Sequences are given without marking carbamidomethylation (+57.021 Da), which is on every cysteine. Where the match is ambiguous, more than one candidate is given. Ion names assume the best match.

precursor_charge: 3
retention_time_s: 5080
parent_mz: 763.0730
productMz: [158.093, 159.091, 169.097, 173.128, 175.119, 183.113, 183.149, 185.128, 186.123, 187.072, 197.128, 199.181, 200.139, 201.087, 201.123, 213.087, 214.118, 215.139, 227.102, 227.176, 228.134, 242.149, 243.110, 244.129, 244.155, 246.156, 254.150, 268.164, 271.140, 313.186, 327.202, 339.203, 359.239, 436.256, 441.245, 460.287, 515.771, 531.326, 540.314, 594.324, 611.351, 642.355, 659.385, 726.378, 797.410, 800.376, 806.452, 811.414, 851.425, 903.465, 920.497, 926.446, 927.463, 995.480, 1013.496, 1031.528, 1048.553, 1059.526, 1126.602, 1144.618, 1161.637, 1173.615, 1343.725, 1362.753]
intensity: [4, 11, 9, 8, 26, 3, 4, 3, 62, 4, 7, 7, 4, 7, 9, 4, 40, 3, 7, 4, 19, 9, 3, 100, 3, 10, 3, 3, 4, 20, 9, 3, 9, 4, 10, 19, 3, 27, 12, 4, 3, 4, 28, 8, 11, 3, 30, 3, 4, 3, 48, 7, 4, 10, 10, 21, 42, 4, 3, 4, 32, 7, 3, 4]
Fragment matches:
y(1) +R	175.119
y(2) +A	246.156
y(3) +L	359.239
y(4) +T	460.287
y(5) +A	531.326
y(6) +Q	659.385
y(7) +F	806.452
y(8) +N	920.497
y(9) +Q	1048.553
y(10) +L	1161.637
b(2) +NV	214.118
b(3) +V	313.186
b(4) +Q	441.245
b(5) +V	540.314
b(6) +A	611.351
b(7) +D	726.378
b(8) +A	797.410
b(10) +ES	1013.496
y(1)-NH3	158.093
y(6)-NH3	642.355
y(8)-NH3	903.465
y(9)-NH3	1031.528
y(9)-H2O^2	515.771
y(10)-NH3	1144.618
b(6)-NH3	594.324
b(10)-H2O	995.480
a(2)	186.123
internal-SI-CO	173.128
internal-SI-H2O	183.113
internal-LA	185.128
internal-AD	187.072
internal-TL-H2O	197.128
internal-IL-CO	199.181
internal-VQ-CO	200.139
internal-AE	201.087
internal-SI	201.123
internal-TL	215.139
internal-IL	227.176
internal-VQ	228.134
internal-LQ	242.149
internal-QN	243.110
internal-VVQ	327.202
Suggested sequence: NVVQVADAESILQNFQATLAR [99%]
Modifications: none
Formula: C99H163N29O33
Bond coverage: 18 of 20
Source protein: Uncharacterized protein (PHATRDRAFT_54869, B7G685)
Measured neutral mass: 2286.197 Da
Order taken from the database: N1-V2, E9-S10

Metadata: The sample was prepared from Phaeodactylum tricornutum. Cleaved with trypsin. Measurements were performed with Q Exactive Plus as the instrument.